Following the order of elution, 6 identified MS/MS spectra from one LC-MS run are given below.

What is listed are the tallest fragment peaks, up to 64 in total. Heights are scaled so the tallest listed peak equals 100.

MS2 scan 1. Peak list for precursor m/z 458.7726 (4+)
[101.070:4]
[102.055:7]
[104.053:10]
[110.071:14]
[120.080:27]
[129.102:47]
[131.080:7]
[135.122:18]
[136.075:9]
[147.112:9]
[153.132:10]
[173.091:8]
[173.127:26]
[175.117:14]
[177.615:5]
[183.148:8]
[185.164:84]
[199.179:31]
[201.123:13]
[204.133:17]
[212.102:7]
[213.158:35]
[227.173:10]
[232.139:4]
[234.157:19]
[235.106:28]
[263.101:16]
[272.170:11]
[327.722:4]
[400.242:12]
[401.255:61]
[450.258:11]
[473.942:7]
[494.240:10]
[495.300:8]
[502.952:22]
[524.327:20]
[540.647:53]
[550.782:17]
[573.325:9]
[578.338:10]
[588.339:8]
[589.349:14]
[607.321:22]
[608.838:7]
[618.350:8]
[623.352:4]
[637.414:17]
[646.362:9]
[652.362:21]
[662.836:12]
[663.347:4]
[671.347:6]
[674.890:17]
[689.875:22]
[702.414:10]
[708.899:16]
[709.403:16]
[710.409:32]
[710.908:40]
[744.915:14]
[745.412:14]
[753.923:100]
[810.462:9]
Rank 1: VLLSALERLKHRPDGK [99%]
Modified residues: none | Error: -9.8 ppm | Protein: C-1-tetrahydrofolate synthase, cytoplasmic (MTHFD1, P11586) | Residues: 355-370 | Order not fixed by the main ion series: E7-D14
Fragment matches: 147.112: y1, 204.133: y2, 618.350: y10++, 674.890: y11++, 450.258: y11+++, 710.409: y12++, 473.942: y12+++, 753.923: y13++, 502.952: y13+++, 810.462: y14++, 540.647: y14+++, 578.338: y15+++, 213.158: b2, 129.102: y1-H2O, 744.915: y13-H2O++, 745.412: y13-NH3++, 185.164: a2, 102.055: imm(E), 110.071: imm(H), 710.908: y12++ isotope

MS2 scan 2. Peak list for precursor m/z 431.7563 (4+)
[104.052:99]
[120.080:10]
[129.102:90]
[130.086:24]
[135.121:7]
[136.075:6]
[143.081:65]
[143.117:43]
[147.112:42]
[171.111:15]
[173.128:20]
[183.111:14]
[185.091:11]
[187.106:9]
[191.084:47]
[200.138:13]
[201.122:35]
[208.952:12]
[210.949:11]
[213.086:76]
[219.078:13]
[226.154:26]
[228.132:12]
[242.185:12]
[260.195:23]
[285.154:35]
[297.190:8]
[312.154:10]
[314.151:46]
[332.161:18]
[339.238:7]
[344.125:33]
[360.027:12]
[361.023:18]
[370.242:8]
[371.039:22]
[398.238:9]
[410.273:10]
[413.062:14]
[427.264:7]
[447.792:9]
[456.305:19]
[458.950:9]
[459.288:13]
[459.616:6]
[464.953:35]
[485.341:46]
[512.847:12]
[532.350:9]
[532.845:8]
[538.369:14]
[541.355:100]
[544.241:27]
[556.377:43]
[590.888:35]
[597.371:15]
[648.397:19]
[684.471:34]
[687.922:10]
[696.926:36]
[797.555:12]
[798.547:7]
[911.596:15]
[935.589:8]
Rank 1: ISMPDVGLNLKAPKLK [99%]
Modified residues: none | Error: -6.1 ppm | Protein: Neuroblast differentiation-associated protein AHNAK (AHNAK, Q09666) | Residues: 1579-1594 | Order not fixed by the main ion series: I1-S2, P13-K14
Fragment matches: 147.112: y1, 260.195: y2, 485.341: y4, 556.377: y5, 684.471: y6, 797.555: y7, 911.596: y8, 456.305: y8++, 512.847: y9++, 541.355: y10++, 590.888: y11++, 648.397: y12++, 696.926: y13++, 464.953: y13+++, 201.122: b2, 332.161: b3, 544.241: b5, 129.102: y1-H2O, 130.086: y1-NH3, 242.185: y2-H2O, 447.792: y8-NH3++, 532.845: y10-NH3++, 687.922: y13-H2O++, 183.111: b2-H2O, 314.151: b3-H2O, 173.128: a2, 143.117: internal GL-CO, 171.111: internal GL, 185.091: internal PD-CO, 191.084: internal SM-CO, 200.138: internal KA, 213.086: internal PD, 219.078: internal SM, 226.154: internal PK, 228.132: internal LN, 285.154: internal GLN, 297.190: internal KAP, 312.154: internal PDV, 339.238: internal PKL, 344.125: internal MPD, 398.238: internal GLNL, 410.273: internal LKAP, 427.264: internal NLKA, 104.052: imm(M)

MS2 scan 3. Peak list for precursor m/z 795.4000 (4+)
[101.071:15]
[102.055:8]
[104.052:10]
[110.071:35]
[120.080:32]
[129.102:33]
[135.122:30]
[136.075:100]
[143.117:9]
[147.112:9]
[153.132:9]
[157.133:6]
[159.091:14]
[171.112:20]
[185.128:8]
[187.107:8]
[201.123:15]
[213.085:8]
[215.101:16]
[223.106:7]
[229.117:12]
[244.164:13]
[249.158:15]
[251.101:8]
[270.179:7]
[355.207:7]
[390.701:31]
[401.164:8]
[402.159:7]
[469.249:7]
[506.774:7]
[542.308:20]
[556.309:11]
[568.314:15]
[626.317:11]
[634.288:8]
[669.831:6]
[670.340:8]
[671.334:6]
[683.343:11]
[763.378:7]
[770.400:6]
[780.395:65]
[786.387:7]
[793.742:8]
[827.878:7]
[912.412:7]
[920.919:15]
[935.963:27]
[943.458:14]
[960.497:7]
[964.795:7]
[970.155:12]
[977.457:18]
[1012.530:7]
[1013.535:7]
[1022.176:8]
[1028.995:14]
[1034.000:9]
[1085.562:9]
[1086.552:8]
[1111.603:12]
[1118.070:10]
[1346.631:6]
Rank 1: LGVTANDVKNVIIWGNHSSTQYPDVNHAK as its M+1 isotope [90%]
Modified residues: none | Protein: Malate dehydrogenase, cytoplasmic (MDH1, P40925) | Residues: 171-199 | Order not fixed by the main ion series: T4-N6, K9-N10, G15-H17, S18-Q21, H27-A28
Fragment matches: 147.112: y1, 355.207: y3, 469.249: y4, 568.314: y5, 683.343: y6, 780.395: y7, 390.701: y7++, 943.458: y8, 1346.631: y12, 827.878: y15++, 920.919: y16++, 977.457: y17++, 1034.000: y18++, 1022.176: y28+++, 171.112: b2, 270.179: b3, 556.309: b6, 671.334: b7, 770.400: b8, 1012.530: b10, 506.774: b10++, 1111.603: b11, 1118.070: b21++, 129.102: y1-H2O, 201.123: y2-NH3, 912.412: y16-NH3++, 143.117: a2, 187.107: internal DV-CO, 213.085: internal PD, 215.101: internal DV, 402.159: internal TAND, 634.288: internal PDVNHA, 101.071: imm(Q), 110.071: imm(H), 136.075: imm(Y), 159.091: imm(W), 1013.535: b10 isotope

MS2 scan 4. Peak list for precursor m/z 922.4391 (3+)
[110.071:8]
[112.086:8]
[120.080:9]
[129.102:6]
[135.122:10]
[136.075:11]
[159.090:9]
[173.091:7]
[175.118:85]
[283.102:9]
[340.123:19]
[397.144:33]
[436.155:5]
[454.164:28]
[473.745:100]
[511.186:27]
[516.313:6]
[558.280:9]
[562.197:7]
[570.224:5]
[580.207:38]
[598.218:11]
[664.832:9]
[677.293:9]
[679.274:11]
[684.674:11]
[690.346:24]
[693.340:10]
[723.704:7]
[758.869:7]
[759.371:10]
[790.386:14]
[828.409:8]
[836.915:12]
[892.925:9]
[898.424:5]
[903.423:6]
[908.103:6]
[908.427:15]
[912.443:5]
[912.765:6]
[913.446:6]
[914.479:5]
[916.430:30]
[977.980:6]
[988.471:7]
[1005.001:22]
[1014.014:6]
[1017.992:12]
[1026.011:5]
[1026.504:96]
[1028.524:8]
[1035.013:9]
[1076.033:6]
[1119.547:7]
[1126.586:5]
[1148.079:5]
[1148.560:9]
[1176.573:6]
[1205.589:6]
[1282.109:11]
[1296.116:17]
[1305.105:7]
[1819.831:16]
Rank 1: [Gln->pyro-Glu]-QGGGGGGGSVPGIERMGPGIDRLGGAGMER [99%]
Modified residues: cyclisation to pyroglutamate on the N-terminus | Error: -6.5 ppm | Protein: Heterogeneous nuclear ribonucleoprotein M (HNRNPM, P52272) | Residues: 389-418 | Order not fixed by the main ion series: Q1-G4, P11-E14, P18-D21, G24-E29
Fragment matches: 175.118: y1, 677.293: y7, 790.386: y8, 473.745: y9++, 664.832: y13++, 693.340: y14++, 758.869: y15++, 836.915: y16++, 1035.013: y20++, 283.102: b4, 340.123: b5, 397.144: b6, 454.164: b7, 511.186: b8, 598.218: b9, 1819.831: b21, 988.471: b22++, 1296.116: b29++, 828.409: y16-NH3++, 892.925: y17-NH3++, 977.980: y19-NH3++, 1026.011: y20-H2O++, 1026.504: y20-NH3++, 1076.033: y21-NH3++, 1119.547: y22-NH3++, 1148.079: y23-NH3++, 1176.573: y24-NH3++, 436.155: b7-H2O, 580.207: b9-H2O, 679.274: b10-H2O, 570.224: a9, 916.430: p-H2O+++, 112.086: imm(R-NH3), 759.371: y15++ isotope

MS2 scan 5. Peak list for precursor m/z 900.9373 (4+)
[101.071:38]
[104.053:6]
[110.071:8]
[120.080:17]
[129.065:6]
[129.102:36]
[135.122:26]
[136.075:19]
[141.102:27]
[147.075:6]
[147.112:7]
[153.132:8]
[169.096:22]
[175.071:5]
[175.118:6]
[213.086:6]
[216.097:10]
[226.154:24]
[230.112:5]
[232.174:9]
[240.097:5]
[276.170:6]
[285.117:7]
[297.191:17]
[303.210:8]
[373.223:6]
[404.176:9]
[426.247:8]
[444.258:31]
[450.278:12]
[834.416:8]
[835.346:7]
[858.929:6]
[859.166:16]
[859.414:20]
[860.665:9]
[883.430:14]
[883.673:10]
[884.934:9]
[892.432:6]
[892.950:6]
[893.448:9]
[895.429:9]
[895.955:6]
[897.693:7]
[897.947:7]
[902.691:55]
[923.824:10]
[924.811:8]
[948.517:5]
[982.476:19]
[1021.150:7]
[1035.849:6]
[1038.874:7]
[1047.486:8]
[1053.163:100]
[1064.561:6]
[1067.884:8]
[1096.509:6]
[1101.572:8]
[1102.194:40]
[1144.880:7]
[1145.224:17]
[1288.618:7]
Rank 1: APKFPDSVEELRAAGNESFRNGQYAEASALYGR [90%]
Modified residues: none | Error: -5.3 ppm | Protein: Mitochondrial import receptor subunit TOM34 (TOMM34, Q15785) | Residues: 2-34 | Order not fixed by the main ion series: A1-P2, P5-D6, S7-E17, S18-Q23, Y24-G32
Fragment matches: 175.118: y1, 895.429: y16++, 982.476: y27+++, 1053.163: y29+++, 1102.194: y30+++, 1144.880: y31+++, 169.096: b2, 297.191: b3, 444.258: b4, 834.416: b23+++, 426.247: b4-H2O, 141.102: a2, 230.112: internal ASA, 373.223: internal PKF, 101.071: imm(Q), 120.080: imm(F), 136.075: imm(Y), 1145.224: y31+++ isotope

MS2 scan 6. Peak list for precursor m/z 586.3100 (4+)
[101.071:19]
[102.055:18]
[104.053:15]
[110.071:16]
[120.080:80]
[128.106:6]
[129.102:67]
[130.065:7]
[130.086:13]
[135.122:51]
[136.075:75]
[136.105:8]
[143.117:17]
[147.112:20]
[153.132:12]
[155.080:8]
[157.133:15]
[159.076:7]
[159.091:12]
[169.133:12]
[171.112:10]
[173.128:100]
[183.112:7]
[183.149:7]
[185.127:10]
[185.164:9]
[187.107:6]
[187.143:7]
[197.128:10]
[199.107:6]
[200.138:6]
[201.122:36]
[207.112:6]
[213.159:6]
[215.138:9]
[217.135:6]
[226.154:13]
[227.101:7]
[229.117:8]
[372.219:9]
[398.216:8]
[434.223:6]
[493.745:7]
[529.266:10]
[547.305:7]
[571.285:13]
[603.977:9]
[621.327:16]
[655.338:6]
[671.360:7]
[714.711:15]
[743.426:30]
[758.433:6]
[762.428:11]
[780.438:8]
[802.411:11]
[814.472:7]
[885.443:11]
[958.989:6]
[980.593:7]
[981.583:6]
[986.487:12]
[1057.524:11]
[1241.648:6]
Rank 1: TVPKTVDNFVALATGEKGFGYK [90%]
Modified residues: none | Error: -8.9 ppm | Protein: Peptidyl-prolyl cis-trans isomerase B (PPIB, P23284) | Residues: 68-89 | Order not fixed by the main ion series: T1-V2, P3-K4, T5-V10, A11-L12, G15-K17, G18-Y21
Fragment matches: 147.112: y1, 571.285: y5, 885.443: y8, 986.487: y9, 493.745: y9++, 1057.524: y10, 529.266: y10++, 1241.648: y12, 621.327: y12++, 958.989: y18++, 714.711: y20+++, 201.122: b2, 129.102: y1-H2O, 130.086: y1-NH3, 434.223: y8-H2O++, 183.112: b2-H2O, 173.128: a2, 143.117: internal VA-CO, 157.133: internal AL-CO, 159.076: internal TG, 169.133: internal VP-CO, 171.112: internal VA, 185.127: internal AL, 197.128: internal VP, 226.154: internal PK, 655.338: internal PKTVDN, 102.055: imm(E), 120.080: imm(F), 136.075: imm(Y)

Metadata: The analysed material came from Homo sapiens. Proteomic profiling of the brain-metastatic breast cancer cell line 231-BR, looking for biomarkers and therapeutic targets of brain metastasis. The runs appear to be fractions or samples (S1-S4) with replicate injections. Q-Exactive Plus LC-MS/MS proteomics of cell lysate; S1-S4 are fractions or sample sets, with 'Neg' and 'Pos' probably denoting set labels. Enzymatic digestion was performed using trypsin. Tandem mass spectra were obtained by HCD.